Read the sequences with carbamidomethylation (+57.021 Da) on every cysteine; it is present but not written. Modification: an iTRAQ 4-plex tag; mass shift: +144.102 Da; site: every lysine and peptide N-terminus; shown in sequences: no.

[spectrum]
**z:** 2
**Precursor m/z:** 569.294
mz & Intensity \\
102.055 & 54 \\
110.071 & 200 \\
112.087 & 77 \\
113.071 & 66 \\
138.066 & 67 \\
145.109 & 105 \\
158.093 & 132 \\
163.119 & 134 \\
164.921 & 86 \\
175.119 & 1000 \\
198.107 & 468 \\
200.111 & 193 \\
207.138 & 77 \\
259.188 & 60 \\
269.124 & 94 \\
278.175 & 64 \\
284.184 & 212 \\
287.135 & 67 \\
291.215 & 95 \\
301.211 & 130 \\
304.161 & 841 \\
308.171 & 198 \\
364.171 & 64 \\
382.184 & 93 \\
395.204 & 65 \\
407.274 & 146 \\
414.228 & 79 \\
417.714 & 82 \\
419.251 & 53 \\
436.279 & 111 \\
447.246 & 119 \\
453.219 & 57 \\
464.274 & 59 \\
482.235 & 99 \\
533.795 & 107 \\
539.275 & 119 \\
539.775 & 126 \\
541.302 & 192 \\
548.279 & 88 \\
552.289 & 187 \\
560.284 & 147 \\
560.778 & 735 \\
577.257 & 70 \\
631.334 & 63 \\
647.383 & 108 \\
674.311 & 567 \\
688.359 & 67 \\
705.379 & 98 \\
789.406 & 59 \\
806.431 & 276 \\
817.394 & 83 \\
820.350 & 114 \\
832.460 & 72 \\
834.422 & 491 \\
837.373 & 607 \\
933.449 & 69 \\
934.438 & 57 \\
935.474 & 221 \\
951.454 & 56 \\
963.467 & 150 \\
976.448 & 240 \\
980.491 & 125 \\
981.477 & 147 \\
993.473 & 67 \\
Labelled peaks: 175.119: y1+, 304.161: y2+, 577.257: y5+, 674.311: y6+, 837.373: y7+, 301.211: b1+, 464.274: b2+, 705.379: b5+, 834.422: b6+, 417.714: b6++, 963.467: b7+, 482.235: b7++, 158.093: y1-NH3+, 287.135: y2-NH3+, 820.350: y7-NH3+, 447.246: b2-NH3+, 631.334: b4-NH3+, 688.359: b5-NH3+, 817.394: b6-NH3+, 436.279: a2+, 806.431: a6+, 935.474: a7+, 560.284: prec-H2O++, 560.778: prec-NH3++, 102.055: Imm-E, 112.087: Imm-R-NH3, 145.109: intact tag
Suggested sequence: RYPSGEER
Reliability: 0.99
Modifications: only the fixed ones; Molecular formula: C45[13C]3H76N15[15N]O16; Calculated mass: 1136.5696 Da; Cleavages seen: 6 of 7; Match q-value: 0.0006

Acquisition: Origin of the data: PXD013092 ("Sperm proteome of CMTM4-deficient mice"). Source organism: Mus musculus. The sample: material: sperm; itraq mix: Cmtm4 knockout and wild type. Protease used: trypsin. Instrument | Q Exactive.